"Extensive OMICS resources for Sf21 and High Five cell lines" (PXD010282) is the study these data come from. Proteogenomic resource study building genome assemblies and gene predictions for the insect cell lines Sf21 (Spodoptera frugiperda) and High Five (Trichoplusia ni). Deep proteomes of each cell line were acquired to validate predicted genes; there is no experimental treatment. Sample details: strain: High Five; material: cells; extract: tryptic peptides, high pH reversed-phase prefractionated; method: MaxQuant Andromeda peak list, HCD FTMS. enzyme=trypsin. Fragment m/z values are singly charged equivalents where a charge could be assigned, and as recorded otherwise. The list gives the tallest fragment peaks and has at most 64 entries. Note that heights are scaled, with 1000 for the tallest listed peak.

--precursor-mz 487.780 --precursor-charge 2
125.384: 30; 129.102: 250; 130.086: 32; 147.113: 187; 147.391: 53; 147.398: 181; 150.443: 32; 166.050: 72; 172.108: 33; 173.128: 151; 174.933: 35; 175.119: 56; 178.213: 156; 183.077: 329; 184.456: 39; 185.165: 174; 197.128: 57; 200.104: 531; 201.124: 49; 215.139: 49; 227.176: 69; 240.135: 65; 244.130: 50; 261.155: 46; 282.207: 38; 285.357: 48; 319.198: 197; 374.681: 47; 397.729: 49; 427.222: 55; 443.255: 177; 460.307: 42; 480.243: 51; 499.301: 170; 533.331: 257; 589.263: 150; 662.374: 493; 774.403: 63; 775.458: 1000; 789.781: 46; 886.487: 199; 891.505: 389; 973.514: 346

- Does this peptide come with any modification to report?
  None to report.

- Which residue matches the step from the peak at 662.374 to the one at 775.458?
  The gap comes to 113.084. The residue that fits is leucine or isoleucine (L/I), residue mass 113.084.

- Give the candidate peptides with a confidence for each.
  AQIETLTAK, very high

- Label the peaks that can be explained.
  y7 at 775.458; b2 at 200.104; y6 at 662.374; b2-NH3 at 183.077; y5 at 533.331; y1-H2O at 129.102; y8-NH3 at 886.487; y3 at 319.198; y1 at 147.113; y8-H2O++ at 443.255; TL-H2O internal at 197.128; y2-NH3 at 201.124; TL internal at 215.139; a2 at 172.108; y1-NH3 at 130.086

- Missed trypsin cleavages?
  It has none.

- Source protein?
  GRIP and coiled-coil domain-containing protein 2-like isoform X1 (LOC113492738, A0A7E5VCZ7, Trichoplusia ni), residues 1096 to 1104.

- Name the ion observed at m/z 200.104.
  m/z 200.104 represents b2, namely the first 2 residues (AQ), charge 1+.

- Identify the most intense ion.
  The peak at m/z 775.458 comes from y7, that is, the last 7 residues (IETLTAK), charge 1+.